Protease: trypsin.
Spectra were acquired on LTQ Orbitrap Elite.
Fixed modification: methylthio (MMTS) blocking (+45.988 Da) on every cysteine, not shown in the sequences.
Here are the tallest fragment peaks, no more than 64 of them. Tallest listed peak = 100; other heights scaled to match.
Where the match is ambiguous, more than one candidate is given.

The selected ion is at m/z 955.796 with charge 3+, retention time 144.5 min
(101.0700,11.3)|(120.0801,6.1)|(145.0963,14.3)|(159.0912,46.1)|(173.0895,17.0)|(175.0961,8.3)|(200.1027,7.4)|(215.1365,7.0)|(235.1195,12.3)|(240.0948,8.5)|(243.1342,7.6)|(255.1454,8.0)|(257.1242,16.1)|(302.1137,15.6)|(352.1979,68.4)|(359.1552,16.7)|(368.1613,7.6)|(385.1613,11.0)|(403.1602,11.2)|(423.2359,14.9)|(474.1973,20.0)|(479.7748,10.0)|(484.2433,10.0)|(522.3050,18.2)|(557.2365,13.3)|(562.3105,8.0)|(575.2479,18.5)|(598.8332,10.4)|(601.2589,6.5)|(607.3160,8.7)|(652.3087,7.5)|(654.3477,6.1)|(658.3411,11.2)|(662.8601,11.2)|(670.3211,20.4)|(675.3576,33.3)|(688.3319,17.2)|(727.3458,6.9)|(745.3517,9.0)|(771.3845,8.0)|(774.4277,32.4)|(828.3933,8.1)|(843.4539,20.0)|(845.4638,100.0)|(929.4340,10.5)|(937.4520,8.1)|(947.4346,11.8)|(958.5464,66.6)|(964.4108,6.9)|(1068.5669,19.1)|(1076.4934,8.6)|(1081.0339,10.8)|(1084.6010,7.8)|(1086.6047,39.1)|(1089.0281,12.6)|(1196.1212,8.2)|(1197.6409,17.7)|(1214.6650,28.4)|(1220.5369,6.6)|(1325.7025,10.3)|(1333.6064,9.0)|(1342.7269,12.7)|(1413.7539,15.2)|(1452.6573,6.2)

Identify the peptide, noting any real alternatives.
TAWDTLGTTFNDEAQQQLAVH[Oxidation]GLPHV (prob. 90%)

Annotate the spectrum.
101.0700 [imm. Q], 120.0801 [imm. F], 145.0963 [a2], 159.0912 [imm. W], 173.0895 [b2], 200.1027 [internal AQ], 235.1195 [internal PH], 255.1454 [y2], 257.1242 [internal QQ], 302.1137 [internal WD], 352.1979 [y3], 403.1602 [internal WDT], 423.2359 [y8^2], 474.1973 [b4], 479.7748 [y9^2], 522.3050 [y5], 557.2365 [b5-H2O], 575.2479 [b5], 670.3211 [b6-H2O], 675.3576 [y6], 688.3319 [b6], 727.3458 [b7-H2O], 745.3517 [b7], 774.4277 [y7], 828.3933 [b8-H2O], 845.4638 [y8], 929.4340 [b9-H2O], 947.4346 [b9], 958.5464 [y9], 1076.4934 [b10-H2O], 1081.0339 [y20-NH3^2], 1086.6047 [y10], 1197.6409 [y11-NH3], 1214.6650 [y11], 1325.7025 [y12-NH3], 1342.7269 [y12], 1413.7539 [y13]